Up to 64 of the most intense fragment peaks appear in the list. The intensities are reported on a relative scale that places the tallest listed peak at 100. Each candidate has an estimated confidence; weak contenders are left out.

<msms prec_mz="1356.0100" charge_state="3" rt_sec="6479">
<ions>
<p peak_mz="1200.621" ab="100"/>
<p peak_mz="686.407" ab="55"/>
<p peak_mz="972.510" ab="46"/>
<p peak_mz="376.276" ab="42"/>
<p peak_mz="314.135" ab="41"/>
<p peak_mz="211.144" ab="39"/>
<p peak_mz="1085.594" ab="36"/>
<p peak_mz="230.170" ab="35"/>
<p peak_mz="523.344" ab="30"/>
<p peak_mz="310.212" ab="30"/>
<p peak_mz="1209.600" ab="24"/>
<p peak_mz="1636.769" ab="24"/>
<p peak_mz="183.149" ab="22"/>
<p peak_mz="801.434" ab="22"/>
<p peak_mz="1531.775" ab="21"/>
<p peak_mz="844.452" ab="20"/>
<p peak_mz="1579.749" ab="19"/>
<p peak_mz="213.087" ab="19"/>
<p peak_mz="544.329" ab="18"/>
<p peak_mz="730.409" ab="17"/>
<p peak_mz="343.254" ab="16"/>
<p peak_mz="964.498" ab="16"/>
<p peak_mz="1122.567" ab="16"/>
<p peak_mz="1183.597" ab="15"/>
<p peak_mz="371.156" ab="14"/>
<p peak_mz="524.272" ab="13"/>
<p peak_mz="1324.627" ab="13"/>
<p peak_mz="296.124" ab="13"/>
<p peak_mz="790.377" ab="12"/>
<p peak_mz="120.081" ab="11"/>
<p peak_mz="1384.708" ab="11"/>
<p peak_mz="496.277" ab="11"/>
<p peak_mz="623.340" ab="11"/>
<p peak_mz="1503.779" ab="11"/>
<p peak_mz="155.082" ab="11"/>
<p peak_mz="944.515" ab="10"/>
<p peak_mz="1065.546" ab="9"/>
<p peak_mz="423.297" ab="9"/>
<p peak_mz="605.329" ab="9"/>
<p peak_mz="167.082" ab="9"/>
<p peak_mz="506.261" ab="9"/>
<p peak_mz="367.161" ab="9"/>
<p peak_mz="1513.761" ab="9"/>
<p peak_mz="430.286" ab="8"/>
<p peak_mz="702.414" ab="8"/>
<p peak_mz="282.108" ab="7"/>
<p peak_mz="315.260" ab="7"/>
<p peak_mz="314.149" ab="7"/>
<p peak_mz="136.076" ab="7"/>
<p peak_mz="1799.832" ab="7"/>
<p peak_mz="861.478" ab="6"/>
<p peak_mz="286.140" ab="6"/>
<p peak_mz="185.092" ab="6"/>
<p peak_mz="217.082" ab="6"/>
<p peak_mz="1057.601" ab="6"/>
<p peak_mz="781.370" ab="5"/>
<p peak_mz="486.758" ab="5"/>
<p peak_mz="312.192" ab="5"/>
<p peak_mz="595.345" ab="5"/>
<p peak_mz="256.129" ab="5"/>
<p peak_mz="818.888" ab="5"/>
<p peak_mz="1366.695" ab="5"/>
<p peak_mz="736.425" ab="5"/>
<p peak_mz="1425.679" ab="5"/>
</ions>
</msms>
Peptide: [TMT6plex]-ISNWNQIDPSFPDTPLVLYGPGTDSGTYDYFK[TMT6plex] - 0.99
Mods: a TMT 6/10/11-plex tag on the N-terminus and a TMT 6/10/11-plex tag on K32; Error: -0.2 ppm; Matched intensity: 92%; Backbone bonds with an ion: 23 of 31; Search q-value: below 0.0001; Protein's organism: Synechococcus elongatus; Stretches of unproven order: P9-S10, P12-L18, P21-G22
Marked peaks:
* 120.081 = immonium F
* 136.076 = immonium Y
* 155.082 = GP internal
* 167.082 = PS-H2O internal
* 183.149 = PL-CO internal
* 185.092 = PS internal
* 211.144 = PL internal
* 213.087 = DP internal
* 217.082 = DT internal
* 230.170 = whole tag
* 256.129 = PGT internal
* 296.124 = PDT-H2O internal
* 310.212 = PLV internal
* 312.192 = TPL internal
* 314.135 = PDT internal
* 315.260 = a1
* 343.254 = b1
* 371.156 = PGTD internal
* 376.276 = y1
* 423.297 = PLVL internal
* 430.286 = b2
* 523.344 = y2
* 524.272 = y6-H2O(2+)
* 544.329 = b3
* 623.340 = PDTPLV internal
* 686.407 = y3
* 702.414 = a4
* 730.409 = b4
* 781.370 = y12-H2O(2+)
* 790.377 = y12(2+)
* 801.434 = y4
* 818.888 = y13(2+)
* 844.452 = b5
* 944.515 = a6
* 964.498 = y5
* 972.510 = b6
* 1057.601 = a7
* 1065.546 = y6
* 1085.594 = b7
* 1122.567 = y7
* 1183.597 = b8-NH3
* 1200.621 = b8
* 1209.600 = y8
* 1324.627 = y9
* 1366.695 = b10-H2O
* 1384.708 = b10
* 1425.679 = y10
* 1503.779 = a11
* 1513.761 = b11-H2O
* 1531.775 = b11
* 1579.749 = y12
* 1636.769 = y13
* 1799.832 = y14

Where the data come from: This sample is of Synechococcus elongatus PCC 7942 = FACHB-805 origin. Sample details: strain: PCC 7942. Protein cleavage by trypsin. The mass spectrometer used for acquisition was Q Exactive HF.